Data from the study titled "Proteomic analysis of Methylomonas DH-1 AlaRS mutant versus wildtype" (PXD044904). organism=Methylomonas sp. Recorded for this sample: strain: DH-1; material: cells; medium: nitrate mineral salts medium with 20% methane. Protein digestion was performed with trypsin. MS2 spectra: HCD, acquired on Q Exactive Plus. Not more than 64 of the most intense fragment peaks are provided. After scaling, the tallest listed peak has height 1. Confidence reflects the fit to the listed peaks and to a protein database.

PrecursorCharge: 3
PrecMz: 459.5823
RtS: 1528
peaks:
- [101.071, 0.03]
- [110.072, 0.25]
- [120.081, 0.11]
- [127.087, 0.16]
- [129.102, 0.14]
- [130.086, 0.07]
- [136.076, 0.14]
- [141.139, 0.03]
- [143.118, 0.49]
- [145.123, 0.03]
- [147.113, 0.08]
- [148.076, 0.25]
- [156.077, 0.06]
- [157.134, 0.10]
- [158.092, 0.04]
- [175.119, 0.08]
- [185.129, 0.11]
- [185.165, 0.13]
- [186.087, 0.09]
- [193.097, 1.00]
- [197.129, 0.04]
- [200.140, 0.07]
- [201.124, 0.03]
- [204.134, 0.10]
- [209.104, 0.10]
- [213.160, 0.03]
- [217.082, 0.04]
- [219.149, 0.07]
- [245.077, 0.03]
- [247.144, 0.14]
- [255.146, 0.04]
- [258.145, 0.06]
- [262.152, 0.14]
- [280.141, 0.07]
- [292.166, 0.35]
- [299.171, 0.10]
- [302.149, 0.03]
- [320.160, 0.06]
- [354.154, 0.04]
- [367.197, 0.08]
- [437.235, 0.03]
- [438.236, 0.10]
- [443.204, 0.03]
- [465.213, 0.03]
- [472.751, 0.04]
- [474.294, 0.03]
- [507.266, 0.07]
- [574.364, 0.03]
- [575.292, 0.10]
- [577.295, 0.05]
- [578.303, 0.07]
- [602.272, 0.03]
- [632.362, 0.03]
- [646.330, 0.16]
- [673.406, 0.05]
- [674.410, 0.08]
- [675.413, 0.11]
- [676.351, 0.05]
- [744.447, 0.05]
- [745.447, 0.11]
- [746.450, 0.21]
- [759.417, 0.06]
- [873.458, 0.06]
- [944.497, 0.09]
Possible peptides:
1. [+57.0215]-YVIANIAHAYGK 0.70
2. none of these 0.30
Peak labels:
110.072 immonium H
129.102 y1-H2O
130.086 y1-NH3
136.076 immonium Y
147.113 y1
157.134 int IA-CO
158.092 int AN-CO
185.129 int IA
185.165 int VI-CO
186.087 int AN
193.097 a1
204.134 y2
209.104 int AH
213.160 int VI
280.141 int AHA
292.166 a2
299.171 int IAN
302.149 b2-H2O
320.160 b2
367.197 y3
437.235 y8 2+
438.236 y4
443.204 int AHAY
472.751 y9 2+
575.292 y5
578.303 b10-H2O 2+
646.330 y6
759.417 y7
873.458 y8
944.497 y9